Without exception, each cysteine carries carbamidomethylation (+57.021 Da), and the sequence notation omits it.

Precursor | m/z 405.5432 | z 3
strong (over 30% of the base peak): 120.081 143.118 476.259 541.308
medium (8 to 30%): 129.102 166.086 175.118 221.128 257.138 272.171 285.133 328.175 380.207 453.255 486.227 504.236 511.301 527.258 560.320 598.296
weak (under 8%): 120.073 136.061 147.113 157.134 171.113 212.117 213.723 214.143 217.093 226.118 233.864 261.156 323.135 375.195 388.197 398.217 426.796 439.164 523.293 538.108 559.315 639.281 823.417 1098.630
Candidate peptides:
  HFLEAIENNK	99%
PTMs: none
Elemental formula: C54H83N15O17
Calculated mass: 1213.6091 Da
Explained intensity: 43%
Bond coverage: 8 of 9
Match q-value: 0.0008
Organism: Homo sapiens
Precursor neutral mass: 1213.608 Da
Matched peaks:
m/z 120.08: imm F
m/z 129.10: y1-H2O
m/z 285.13: b2
m/z 380.21: b3-H2O
m/z 527.26: b4
m/z 598.30: b5
m/z 257.14: a2
m/z 504.24: y4
m/z 486.23: y4-H2O
m/z 261.16: y2
m/z 375.20: y3
m/z 398.22: b3
m/z 147.11: y1

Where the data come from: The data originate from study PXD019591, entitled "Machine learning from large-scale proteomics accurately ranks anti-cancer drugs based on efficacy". Sample from Homo sapiens. Sample details: material: cancer cell line. Proteolytic enzyme: trypsin. Mass spectrometer: Q Exactive Plus. Fragmentation method: HCD.